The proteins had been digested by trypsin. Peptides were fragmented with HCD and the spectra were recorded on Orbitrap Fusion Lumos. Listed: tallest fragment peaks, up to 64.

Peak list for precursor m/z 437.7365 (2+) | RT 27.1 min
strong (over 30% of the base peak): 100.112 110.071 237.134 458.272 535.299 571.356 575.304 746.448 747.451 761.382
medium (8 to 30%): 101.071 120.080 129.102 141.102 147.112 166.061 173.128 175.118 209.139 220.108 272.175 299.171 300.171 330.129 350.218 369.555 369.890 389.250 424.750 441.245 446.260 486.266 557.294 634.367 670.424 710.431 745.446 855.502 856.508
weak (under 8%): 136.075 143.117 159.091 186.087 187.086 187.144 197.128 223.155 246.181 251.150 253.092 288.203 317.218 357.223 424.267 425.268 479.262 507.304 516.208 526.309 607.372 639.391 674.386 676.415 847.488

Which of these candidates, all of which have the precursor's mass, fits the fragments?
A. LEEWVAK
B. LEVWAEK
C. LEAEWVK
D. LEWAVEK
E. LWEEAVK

Answer: E

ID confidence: 99%
Ions assigned: 761.382 is y6 | 575.304 is y5 | 129.102 is y1-H2O | 272.175 is a2 | 147.112 is y1 | 300.171 is b2 | 557.294 is y5-H2O | 446.260 is y4 | 246.181 is y2 | 159.091 is imm W | 317.218 is y3